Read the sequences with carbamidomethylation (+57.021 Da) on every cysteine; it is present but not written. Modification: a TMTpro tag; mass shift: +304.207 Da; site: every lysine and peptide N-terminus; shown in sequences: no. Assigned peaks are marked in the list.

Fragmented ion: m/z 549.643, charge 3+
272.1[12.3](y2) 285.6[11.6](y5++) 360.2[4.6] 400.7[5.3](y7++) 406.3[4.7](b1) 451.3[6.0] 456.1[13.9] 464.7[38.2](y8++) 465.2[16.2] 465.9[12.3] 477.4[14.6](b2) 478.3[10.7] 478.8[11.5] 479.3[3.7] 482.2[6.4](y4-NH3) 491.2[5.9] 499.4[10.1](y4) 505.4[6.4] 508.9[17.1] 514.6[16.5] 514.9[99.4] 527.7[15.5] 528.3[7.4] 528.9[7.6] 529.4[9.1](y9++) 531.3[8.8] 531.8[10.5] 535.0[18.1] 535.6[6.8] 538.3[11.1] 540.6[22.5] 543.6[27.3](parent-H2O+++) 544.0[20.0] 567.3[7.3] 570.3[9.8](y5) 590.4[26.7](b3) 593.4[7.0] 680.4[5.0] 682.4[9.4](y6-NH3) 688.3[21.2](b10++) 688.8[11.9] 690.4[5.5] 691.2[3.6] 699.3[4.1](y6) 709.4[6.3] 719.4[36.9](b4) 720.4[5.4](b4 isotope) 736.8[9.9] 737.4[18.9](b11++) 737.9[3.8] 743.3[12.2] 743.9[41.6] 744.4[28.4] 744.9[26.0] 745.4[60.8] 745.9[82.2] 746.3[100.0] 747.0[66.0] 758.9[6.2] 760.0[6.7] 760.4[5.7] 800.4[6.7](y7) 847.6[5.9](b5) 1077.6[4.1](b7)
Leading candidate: TAIEQTEAARPR
Confidence: 99%
Other possibilities: -
Molecular formula: C63[13C]7H120N20[15N]2O23 | Explained intensity: 25% | Precursor neutral mass: 1645.907 Da

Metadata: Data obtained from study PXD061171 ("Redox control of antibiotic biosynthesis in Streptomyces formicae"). This sample is of Streptomyces formicae origin. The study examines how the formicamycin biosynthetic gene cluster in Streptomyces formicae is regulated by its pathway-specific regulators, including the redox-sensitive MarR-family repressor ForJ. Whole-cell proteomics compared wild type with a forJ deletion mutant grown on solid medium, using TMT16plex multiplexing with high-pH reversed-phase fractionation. Conditions of this sample: material: whole-cell biomass; medium: SFM agar; time: 5 days growth. Protease: trypsin. MS2 spectra: CID, acquired on Orbitrap Eclipse. Expect fragment mass errors of up to 0.5 m/z.